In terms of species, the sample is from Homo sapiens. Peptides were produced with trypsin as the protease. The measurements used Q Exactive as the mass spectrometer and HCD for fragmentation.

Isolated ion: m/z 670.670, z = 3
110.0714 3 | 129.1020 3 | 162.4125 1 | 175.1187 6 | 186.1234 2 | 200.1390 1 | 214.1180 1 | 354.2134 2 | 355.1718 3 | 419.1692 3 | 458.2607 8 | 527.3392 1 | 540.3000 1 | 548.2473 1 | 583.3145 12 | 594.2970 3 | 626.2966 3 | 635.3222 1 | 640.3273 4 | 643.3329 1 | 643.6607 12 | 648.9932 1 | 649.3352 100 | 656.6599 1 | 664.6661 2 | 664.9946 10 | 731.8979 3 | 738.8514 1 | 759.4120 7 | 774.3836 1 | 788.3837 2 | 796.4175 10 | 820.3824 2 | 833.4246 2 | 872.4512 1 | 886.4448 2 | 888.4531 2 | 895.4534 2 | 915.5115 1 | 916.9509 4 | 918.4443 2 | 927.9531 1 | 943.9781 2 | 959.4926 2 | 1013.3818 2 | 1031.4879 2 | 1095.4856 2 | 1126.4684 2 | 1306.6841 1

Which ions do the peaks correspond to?
y1 +R: 175.1187
y3(2+) +PV: 186.1234
y6 +PQY: 759.4120
y7 +E: 888.4531
y8 +A: 959.4926
y11 +PIH: 1306.6841
y12(2+) +R: 731.8979
y13(2+) +E: 796.4175
b3 +RM[Oxidation]D: 419.1692
b10(2+): 626.2966
b12(2+) +PQ: 738.8514
b13(2+) +Y: 820.3824
b15(2+) +PV: 918.4443
y3-NH3: 354.2134
b3-CH4SO: 355.1718
precursor-CH4SO(3+): 649.3352
precursor-H2O(3+): 664.6661
precursor-NH3(3+): 664.9946
Imm-H: 110.0714

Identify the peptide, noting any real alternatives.
  RM[Oxidation]DERPIHAEPQYPVR | 99%

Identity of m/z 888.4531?
The identity of the m/z 888.4531 peak is y7: the last 7 residues (EPQYPVR), charge 1+.

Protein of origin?
Cadherin-2 (CDH2, P19022), residues 808 to 823.

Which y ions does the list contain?
y1, y3, y6, y7, y8, y11, y12 and y13.

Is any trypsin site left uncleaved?
The enzyme failed to cut after R1, giving a count of 1.